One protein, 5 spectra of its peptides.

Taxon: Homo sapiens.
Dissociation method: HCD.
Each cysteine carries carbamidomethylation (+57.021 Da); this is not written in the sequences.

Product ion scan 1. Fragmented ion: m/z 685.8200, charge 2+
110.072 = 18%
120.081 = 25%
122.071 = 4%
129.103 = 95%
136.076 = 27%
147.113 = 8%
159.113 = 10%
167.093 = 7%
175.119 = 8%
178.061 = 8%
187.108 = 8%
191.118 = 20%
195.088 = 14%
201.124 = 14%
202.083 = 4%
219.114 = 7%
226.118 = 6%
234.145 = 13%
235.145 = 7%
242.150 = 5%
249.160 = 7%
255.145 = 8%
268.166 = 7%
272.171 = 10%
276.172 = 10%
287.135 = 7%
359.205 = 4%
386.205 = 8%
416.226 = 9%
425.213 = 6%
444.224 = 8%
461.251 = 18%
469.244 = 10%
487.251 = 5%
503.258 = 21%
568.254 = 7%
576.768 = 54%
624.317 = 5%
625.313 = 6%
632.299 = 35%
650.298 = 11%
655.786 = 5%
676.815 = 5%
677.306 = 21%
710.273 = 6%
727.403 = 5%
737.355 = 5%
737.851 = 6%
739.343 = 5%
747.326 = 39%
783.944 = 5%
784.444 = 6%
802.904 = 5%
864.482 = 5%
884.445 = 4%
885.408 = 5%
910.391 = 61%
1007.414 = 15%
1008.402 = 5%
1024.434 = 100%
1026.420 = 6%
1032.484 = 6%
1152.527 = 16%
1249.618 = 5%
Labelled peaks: 175.119: y1+, 272.171: y2+, 359.205: y3+, 416.226: y4+, 503.258: y5+, 632.299: y6+, 747.326: y7+, 910.391: y8+, 1024.434: y9+, 1152.527: y10+, 576.768: y10++, 650.298: y11++, 219.114: b2+, 461.251: b4+, 624.317: b5+, 739.343: b6+, 255.145: y2-NH3+, 1007.414: y9-NH3+, 568.254: y10-NH3++, 444.224: b4-NH3+, 191.118: a2+, 676.815: precursor-H2O++, 677.306: precursor-NH3++, 276.172: internal FK, 120.081: imm. F, 136.076: imm. Y
Suggested sequence: AFKNYDESGSPR, secure, 99%

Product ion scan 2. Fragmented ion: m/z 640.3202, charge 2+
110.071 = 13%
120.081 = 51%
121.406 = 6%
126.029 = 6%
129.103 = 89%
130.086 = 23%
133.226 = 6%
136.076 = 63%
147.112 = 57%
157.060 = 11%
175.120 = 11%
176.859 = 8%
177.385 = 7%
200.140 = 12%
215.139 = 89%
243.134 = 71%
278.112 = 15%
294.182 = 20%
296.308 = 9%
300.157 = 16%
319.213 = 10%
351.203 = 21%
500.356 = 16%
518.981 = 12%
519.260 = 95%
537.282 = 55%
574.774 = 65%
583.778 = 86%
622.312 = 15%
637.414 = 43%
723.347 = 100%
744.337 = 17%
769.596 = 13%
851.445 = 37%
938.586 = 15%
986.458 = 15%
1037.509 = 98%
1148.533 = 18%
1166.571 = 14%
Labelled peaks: 147.112: y1+, 294.182: y2+, 351.203: y3+, 537.282: y4+, 723.347: y6+, 851.445: y7+, 1037.509: y9+, 519.260: y9++, 583.778: y10++, 243.134: b2+, 300.157: b3+, 986.458: b9+, 129.103: y1-H2O+, 130.086: y1-NH3+, 1148.533: y10-H2O+, 574.774: y10-H2O++, 215.139: a2+, 120.081: imm. F
Suggested sequence: LEGEKGEWGFK, secure, 99%

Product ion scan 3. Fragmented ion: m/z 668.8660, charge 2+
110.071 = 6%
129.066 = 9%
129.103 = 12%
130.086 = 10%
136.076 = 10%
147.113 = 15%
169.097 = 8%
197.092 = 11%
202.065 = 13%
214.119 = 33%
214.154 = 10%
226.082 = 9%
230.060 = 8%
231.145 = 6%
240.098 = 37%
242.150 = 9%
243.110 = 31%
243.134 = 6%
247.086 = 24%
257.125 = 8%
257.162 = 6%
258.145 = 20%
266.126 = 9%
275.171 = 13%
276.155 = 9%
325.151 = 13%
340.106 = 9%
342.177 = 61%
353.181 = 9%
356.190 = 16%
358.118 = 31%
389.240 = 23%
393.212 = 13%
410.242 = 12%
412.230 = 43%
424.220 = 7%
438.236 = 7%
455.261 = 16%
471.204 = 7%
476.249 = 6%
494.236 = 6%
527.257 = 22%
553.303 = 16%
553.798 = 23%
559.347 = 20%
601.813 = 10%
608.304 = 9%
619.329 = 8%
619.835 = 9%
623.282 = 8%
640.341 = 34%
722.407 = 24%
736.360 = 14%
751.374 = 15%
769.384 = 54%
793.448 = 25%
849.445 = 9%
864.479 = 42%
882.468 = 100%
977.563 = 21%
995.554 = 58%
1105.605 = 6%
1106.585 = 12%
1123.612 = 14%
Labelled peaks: 147.113: y1+, 275.171: y2+, 412.230: y3+, 527.257: y4+, 640.341: y5+, 769.384: y6+, 882.468: y7+, 995.554: y8+, 1123.612: y9+, 619.329: y10++, 214.119: b2+, 342.177: b3+, 455.261: b4+, 129.103: y1-H2O+, 130.086: y1-NH3+, 257.162: y2-H2O+, 258.145: y2-NH3+, 751.374: y6-H2O+, 1105.605: y9-H2O+, 1106.585: y9-NH3+, 553.303: y9-H2O++, 553.798: y9-NH3++, 197.092: b2-NH3+, 325.151: b3-NH3+, 438.236: b4-NH3+, 793.448: b7-NH3+, 214.154: internal QL-CO, 242.150: internal QL, 243.110: internal NQ, 243.134: internal LE, 266.126: internal HQ, 356.190: internal NQL, 494.236: internal LDHQ, 110.071: imm. H, 619.835: y10++ isotope
Suggested sequence: VNQLLELDHQK, secure, 99%

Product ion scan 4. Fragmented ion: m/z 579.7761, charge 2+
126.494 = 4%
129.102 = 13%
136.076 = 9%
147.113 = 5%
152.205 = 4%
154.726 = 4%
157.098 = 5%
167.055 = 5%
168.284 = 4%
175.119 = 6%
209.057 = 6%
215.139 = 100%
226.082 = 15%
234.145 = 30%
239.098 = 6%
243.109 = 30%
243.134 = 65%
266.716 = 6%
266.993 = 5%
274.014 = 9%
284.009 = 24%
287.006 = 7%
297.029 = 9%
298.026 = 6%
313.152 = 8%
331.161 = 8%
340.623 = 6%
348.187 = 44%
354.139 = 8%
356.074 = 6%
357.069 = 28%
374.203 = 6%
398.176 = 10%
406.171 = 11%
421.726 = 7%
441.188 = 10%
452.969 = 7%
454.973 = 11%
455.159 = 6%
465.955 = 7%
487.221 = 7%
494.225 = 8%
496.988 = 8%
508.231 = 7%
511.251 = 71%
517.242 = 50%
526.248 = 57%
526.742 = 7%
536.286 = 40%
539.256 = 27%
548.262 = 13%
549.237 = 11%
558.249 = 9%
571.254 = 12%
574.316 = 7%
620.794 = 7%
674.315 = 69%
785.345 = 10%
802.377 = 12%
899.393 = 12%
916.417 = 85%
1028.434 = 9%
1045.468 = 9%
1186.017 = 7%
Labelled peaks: 147.113: y1+, 234.145: y2+, 348.187: y3+, 511.251: y4+, 674.315: y5+, 802.377: y6+, 916.417: y7+, 1045.468: y8+, 243.134: b2+, 129.102: y1-H2O+, 331.161: y3-NH3+, 494.225: y4-NH3+, 785.345: y6-NH3+, 899.393: y7-NH3+, 1028.434: y8-NH3+, 215.139: a2+, 243.109: internal NQ, 406.171: internal NQY, 136.076: imm. Y
Suggested sequence: LENQYYNSK, secure, 99%

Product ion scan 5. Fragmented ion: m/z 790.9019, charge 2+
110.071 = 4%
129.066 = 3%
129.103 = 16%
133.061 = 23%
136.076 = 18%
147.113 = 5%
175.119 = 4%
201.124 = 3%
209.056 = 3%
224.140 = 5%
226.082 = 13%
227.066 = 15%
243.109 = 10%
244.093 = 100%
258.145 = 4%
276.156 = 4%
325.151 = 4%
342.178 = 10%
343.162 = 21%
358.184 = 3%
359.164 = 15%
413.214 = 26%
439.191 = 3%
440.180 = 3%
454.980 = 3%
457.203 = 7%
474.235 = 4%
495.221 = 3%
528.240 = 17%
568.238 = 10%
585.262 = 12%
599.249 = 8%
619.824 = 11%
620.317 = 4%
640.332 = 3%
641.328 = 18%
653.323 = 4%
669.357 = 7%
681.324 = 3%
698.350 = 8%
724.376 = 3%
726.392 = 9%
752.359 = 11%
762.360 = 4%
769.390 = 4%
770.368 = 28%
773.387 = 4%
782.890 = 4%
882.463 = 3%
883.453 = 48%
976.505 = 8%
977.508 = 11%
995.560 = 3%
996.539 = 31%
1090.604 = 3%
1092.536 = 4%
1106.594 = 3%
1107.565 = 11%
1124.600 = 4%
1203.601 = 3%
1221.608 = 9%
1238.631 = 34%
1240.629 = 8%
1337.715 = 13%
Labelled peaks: 147.113: y1+, 276.156: y2+, 413.214: y3+, 528.240: y4+, 641.328: y5+, 770.368: y6+, 883.453: y7+, 996.539: y8+, 1124.600: y9+, 1238.631: y10+, 619.824: y10++, 1337.715: y11+, 669.357: y11++, 244.093: b2+, 343.162: b3+, 457.203: b4+, 585.262: b5+, 698.350: b6+, 653.323: b11++, 129.103: y1-H2O+, 258.145: y2-H2O+, 752.359: y6-H2O+, 1106.594: y9-H2O+, 1107.565: y9-NH3+, 1221.608: y10-NH3+, 724.376: y12-H2O++, 226.082: b2-H2O+, 227.066: b2-NH3+, 325.151: b3-H2O+, 439.191: b4-H2O+, 440.180: b4-NH3+, 568.238: b5-NH3+, 681.324: b6-NH3+, 243.109: internal NQ, 342.178: internal QVN, 495.221: internal ELDH, 110.071: imm. H
Suggested sequence: DQVNQLLELDHQ[+0.9840]K, secure, 99%

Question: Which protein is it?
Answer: COP9 signalosome complex subunit 2 (COPS2, P61201).

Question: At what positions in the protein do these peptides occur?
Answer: LENQYYNSK (32-40), LEGEKGEWGFK (60-70), AFKNYDESGSPR (261-272), DQVNQLLELDHQK (403-415), VNQLLELDHQK (405-415).

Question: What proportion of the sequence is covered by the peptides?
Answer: Of 443 residues, they cover 45 (10%).